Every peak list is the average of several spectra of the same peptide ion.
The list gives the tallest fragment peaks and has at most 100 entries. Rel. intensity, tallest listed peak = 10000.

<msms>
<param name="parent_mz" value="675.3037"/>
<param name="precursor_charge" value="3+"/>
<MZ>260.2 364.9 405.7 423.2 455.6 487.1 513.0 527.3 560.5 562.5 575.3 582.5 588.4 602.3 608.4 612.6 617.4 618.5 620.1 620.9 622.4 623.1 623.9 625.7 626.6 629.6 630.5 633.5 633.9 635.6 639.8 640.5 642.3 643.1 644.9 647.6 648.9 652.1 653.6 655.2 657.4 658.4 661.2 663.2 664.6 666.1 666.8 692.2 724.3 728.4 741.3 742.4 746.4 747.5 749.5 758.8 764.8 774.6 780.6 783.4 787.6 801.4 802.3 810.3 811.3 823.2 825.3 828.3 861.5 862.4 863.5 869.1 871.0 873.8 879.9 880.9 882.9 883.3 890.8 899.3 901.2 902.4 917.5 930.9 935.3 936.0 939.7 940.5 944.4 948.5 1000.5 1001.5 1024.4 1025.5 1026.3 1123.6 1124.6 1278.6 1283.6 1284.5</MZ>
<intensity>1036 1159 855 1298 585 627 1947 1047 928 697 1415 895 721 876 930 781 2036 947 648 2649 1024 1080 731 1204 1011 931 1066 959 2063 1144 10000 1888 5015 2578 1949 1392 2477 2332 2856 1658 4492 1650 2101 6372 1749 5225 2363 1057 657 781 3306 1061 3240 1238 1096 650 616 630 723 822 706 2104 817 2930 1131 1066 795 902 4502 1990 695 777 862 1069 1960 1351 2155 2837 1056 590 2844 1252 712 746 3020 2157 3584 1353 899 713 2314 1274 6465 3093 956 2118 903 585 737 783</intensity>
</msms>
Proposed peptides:
* HQNFDVC(cam)VYDEGHYLK - very high
Modified residues: carbamidomethylation on C7
Share of listed intensity explained: 44%
Cleavages seen: 15 of 15
Species: Schizosaccharomyces pombe
Residues the ladder does not order: none
Marked peaks: 260.2 is y2; 423.2 is y3; 513.0 is y8++; 527.3 is b4; 560.5 is y4; 562.5 is y9++; 582.5 is b9++; 617.4 is y5; 618.5 is y5 M+1; 639.8 is b10++; 642.3 is b5 or y10++; 692.2 is y11++; 728.4 is y6-H2O; 741.3 is b6; 742.4 is b6 M+1; 746.4 is y6; 747.5 is y6 M+1; 749.5 is y12++; 801.4 is b13++; 823.2 is y13++; 861.5 is y7; 862.4 is y7 M+1; 879.9 is y14++; 882.9 is b14++; 901.2 is b7; 939.7 is b15++; 944.4 is y15++; 1000.5 is b8; 1001.5 is b8 M+1; 1024.4 is y8; 1025.5 is y8 M+1; 1123.6 is y9; 1124.6 is y9 M+1; 1278.6 is b10; 1283.6 is y10

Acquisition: The sample was prepared from Schizosaccharomyces pombe. The peptide ions were fragmented by CID. Fragment masses are of low resolution, good to about 0.5 m/z.